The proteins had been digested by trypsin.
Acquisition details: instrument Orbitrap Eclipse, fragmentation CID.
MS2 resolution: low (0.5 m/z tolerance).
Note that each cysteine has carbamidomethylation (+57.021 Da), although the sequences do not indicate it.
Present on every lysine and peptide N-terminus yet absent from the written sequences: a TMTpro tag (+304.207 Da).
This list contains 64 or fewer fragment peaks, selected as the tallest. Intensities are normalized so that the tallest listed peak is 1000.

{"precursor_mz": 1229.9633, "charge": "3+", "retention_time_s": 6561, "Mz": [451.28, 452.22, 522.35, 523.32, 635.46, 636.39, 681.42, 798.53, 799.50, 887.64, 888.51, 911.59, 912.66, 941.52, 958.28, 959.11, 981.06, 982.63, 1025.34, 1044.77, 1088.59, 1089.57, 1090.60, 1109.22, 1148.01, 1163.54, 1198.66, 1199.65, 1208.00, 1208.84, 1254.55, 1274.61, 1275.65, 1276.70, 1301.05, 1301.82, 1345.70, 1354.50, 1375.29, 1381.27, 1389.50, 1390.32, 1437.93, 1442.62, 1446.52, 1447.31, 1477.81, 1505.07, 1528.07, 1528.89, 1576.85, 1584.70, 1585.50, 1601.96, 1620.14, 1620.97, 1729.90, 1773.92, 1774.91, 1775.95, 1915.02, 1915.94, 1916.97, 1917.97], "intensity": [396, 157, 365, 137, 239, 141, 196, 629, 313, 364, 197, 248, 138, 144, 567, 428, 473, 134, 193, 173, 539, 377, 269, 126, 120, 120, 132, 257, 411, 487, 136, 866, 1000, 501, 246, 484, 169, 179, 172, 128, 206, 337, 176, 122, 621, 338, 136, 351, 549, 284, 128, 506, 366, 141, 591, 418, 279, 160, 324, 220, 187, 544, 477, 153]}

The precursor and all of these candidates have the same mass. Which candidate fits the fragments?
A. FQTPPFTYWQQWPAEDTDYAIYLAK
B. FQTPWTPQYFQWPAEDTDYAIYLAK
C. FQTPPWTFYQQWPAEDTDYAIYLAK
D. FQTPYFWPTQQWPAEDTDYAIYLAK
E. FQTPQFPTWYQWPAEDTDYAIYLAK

D
How many b and y ions does each candidate match? 12 for A, 13 for B, 12 for C, 17 for D and 13 for E.

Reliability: 0.99
Peak assignments: 451.28 (y1); 522.35 (y2); 523.32 (y2+i); 635.46 (y3); 681.42 (b3); 798.53 (y4); 799.50 (y4+i); 887.64 (y13^2); 911.59 (y5); 912.66 (y5+i); 941.52 (b5); 958.28 (b12^2); 982.63 (y6); 1044.77 (y15^2); 1088.59 (b6); 1089.57 (b6+i); 1198.66 (y18-H2O^2); 1208.00 (y18^2); 1274.61 (b7); 1301.05 (y19^2); 1389.50 (b20^2); 1773.92 (y13); 1915.02 (b12)